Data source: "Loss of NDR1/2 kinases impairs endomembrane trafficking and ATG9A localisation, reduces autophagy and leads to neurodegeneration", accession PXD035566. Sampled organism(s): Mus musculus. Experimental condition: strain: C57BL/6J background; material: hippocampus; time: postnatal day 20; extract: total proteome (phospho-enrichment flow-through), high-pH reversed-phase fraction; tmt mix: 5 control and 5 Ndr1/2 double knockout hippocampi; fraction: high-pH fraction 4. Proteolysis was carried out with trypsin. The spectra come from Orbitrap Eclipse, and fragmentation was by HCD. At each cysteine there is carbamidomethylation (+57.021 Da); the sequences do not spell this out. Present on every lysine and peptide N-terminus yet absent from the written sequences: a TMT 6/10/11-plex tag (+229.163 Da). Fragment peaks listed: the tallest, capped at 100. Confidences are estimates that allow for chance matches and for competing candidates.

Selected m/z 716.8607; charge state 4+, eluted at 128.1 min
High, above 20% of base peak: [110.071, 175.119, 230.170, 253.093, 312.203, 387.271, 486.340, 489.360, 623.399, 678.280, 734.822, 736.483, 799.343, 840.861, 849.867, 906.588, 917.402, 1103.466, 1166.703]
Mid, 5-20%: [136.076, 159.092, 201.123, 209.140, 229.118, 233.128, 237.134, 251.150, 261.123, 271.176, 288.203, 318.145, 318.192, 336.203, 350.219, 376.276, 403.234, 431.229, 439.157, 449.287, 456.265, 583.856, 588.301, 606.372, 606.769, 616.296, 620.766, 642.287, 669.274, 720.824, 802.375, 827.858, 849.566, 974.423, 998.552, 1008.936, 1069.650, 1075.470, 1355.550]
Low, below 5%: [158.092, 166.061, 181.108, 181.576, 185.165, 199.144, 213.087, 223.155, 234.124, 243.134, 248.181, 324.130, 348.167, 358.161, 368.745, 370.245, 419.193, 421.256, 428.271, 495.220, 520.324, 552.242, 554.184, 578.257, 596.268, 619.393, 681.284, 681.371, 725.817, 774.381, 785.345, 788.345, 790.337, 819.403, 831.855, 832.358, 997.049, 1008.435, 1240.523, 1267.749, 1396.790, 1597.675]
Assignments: immonium H = 110.071, immonium Y = 136.076, y1-NH3 = 158.092, immonium W = 159.092, y1 = 175.119, int VV = 199.144, int DI-CO = 201.123, int HV-CO = 209.140, int LH-CO = 223.155, int DI = 229.118, intact tag = 230.170, int PY-CO = 233.128, int HV = 237.134, int IE = 243.134, int LH = 251.150, int HD = 253.093, int PY = 261.123, y2-NH3 = 271.176, y2 = 288.203, y5 2+ = 312.203, int PYG = 318.145, int GEH = 324.130, int HVV = 336.203, int LHV = 350.219, int DIE = 358.161, y6 2+ = 368.745, y3-NH3 = 370.245, y3 = 387.271, int TPYG = 419.193, int GLLH = 421.256, a2 = 428.271, int PYGL = 431.229, int DGEH = 439.157, int LHVV = 449.287, b2 = 456.265, y4 = 486.340, int EHDI = 495.220, y10 2+ = 583.856, a3 = 588.301, y5-NH3 = 606.372, b3 = 616.296, b8 2+ = 620.766, y5 = 623.399, b9-H2O 2+ = 669.274, b9 2+ = 678.280, int PYGLLH = 681.371, b10-H2O 2+ = 725.817, b10 2+ = 734.822, y6 = 736.483, a4 = 774.381, b11-H2O 2+ = 790.337, b11 2+ = 799.343, b4 = 802.375, b12-H2O 2+ = 840.861, y7 = 849.566, b12 2+ = 849.867, y8 = 906.588, b5 = 917.402, b6 = 974.423, b15 2+ = 1008.435, b15 2+ isotope = 1008.936, y9 = 1069.650, a7 = 1075.470, b7 = 1103.466, y10 = 1166.703, b8 = 1240.523, y11 = 1267.749, b9 = 1355.550, y12 = 1396.790, b11 = 1597.675
Leading candidate: PECWDGEHDIETPYGLLHVVIR (confidence 99%)
Chemical formula: C126[13C]4H195N32[15N]O38S; Monoisotopic mass: 2863.4166 Da; Error: -1.0 ppm; Share of listed intensity explained: 86%; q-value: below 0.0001; Taxon: Mus musculus